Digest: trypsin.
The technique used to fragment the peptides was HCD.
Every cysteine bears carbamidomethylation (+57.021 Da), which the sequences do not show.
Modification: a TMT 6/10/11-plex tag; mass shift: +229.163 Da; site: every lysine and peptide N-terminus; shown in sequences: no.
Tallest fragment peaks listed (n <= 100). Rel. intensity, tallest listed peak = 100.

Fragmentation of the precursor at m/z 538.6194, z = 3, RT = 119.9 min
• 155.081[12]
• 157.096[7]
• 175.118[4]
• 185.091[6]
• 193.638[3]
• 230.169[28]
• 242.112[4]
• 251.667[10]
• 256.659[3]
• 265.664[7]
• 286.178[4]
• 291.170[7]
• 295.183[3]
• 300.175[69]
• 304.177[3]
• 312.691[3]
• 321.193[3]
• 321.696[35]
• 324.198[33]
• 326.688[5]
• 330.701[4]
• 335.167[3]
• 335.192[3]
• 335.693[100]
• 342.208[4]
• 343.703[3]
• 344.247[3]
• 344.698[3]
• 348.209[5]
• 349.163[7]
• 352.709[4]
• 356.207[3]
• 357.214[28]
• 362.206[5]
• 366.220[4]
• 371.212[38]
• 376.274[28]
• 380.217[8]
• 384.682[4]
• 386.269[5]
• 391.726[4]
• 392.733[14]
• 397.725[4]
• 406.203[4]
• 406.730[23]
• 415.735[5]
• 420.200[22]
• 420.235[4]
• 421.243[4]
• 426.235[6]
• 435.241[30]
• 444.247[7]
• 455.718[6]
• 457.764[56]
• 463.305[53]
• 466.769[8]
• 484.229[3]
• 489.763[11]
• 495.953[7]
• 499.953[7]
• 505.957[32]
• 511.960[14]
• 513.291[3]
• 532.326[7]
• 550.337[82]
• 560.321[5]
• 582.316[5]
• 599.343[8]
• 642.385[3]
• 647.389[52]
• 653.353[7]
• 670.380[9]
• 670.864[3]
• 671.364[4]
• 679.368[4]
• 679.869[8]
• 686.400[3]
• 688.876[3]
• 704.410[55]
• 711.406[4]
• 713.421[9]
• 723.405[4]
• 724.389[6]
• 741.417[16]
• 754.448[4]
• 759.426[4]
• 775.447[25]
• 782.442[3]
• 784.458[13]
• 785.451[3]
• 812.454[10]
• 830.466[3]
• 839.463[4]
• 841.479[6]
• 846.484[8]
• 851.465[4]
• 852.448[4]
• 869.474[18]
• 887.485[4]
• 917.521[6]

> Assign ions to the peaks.
y1 +K 376.274, y2 +S 463.305, y3 +S 550.337, y4 +P 647.389, y4^2+ 324.198, y5 +G 704.410, y5^2+ 352.709, y6 +A 775.447, y7 +A 846.484, y8 +A 917.521, b1 +R 386.269, b1^2+ 193.638, b3^2+ +GS 265.664, b4^2+ +S(+79.97) 349.163, b5^2+ +A 384.682, b6^2+ +A 420.200, b7^2+ +A 455.718, b8^2+ +G 484.229, y3-H2O 532.326, y5-H2O 686.400, y5-H2O^2+ 343.703, b3-NH3 513.291, b3-H2O^2+ 256.659, b4-H3PO4 599.343, b4-H3PO4^2+ 300.175, b5-H3PO4 670.380, b5-H3PO4^2+ 335.693, b6-H3PO4 741.417, b6-H3PO4^2+ 371.212, b7-H3PO4 812.454, b7-H3PO4^2+ 406.730, b8-H3PO4 869.474, b8-H3PO4^2+ 435.241, parent-H3PO4^3+ 505.957, internal-GP 155.081, internal-PS-CO 157.096, internal-PS 185.091, internal-GPS 242.112, whole tag 230.169

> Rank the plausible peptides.
RGSS(+79.97)AAAGPSSK - 85%; or RGS(+79.97)SAAAGPSSK - 15%

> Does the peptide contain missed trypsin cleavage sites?
missed=1; after R1.

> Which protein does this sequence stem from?
Flagellar associated protein (CHLRE_16g654150v5, A0A2K3CT22), residues 67 to 78.

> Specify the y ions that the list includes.
y1, y2, y3, y4, y5, y6, y7 and y8.